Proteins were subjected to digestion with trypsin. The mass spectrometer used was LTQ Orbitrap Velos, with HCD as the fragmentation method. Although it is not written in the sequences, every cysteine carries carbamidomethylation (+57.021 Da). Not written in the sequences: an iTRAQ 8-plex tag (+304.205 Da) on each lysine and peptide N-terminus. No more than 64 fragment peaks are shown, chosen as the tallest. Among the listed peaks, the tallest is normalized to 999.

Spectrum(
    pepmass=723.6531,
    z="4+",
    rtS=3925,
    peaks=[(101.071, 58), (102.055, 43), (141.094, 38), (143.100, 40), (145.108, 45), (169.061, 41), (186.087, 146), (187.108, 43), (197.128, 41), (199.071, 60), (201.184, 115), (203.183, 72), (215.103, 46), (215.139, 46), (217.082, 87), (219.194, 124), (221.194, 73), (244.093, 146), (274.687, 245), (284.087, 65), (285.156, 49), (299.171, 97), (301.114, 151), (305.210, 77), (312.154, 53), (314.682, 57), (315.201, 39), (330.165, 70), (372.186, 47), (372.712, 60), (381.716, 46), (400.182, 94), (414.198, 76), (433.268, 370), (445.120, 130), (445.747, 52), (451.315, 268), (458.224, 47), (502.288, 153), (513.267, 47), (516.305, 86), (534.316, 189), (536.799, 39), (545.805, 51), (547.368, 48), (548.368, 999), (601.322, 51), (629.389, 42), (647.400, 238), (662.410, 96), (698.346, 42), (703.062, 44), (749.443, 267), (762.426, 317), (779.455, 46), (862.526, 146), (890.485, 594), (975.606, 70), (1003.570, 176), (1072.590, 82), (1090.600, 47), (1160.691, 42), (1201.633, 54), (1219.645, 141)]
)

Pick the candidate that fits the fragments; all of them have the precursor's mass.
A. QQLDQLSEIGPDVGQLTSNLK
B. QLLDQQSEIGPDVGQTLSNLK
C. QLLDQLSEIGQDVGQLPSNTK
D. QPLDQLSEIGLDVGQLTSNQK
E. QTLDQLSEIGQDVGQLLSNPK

QTLDQLSEIGQDVGQLLSNPK, choice E. For the b and y ions, the match counts are 2 for A, 2 for B, 2 for C, 3 for D and 16 for E.

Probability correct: 99%
Fragment annotation:
101.07 imm Q
102.06 imm E
186.09 internal GQ
187.11 internal DV-CO
197.13 internal TL-H2O
199.07 internal SE-H2O
215.10 internal DV
215.14 internal TL
217.08 internal SE
244.09 internal DQ
274.69 y2^2
285.16 internal VGQ
299.17 internal IGQ
301.11 internal GQD
305.21 whole tag
312.15 internal TLD-H2O
330.17 internal TLD
400.18 internal GQDV
414.20 internal IGQD
433.27 b1
451.32 y1
458.22 internal TLDQ
516.31 b2-H2O
534.32 b2
548.37 y2
629.39 b3-H2O
647.40 b3
662.41 y3
749.44 y4
762.43 b4
862.53 y5
890.49 b5
975.61 y6
1003.57 b6
1072.59 b7-H2O
1090.60 b7
1160.69 y8
1201.63 b8-H2O
1219.65 b8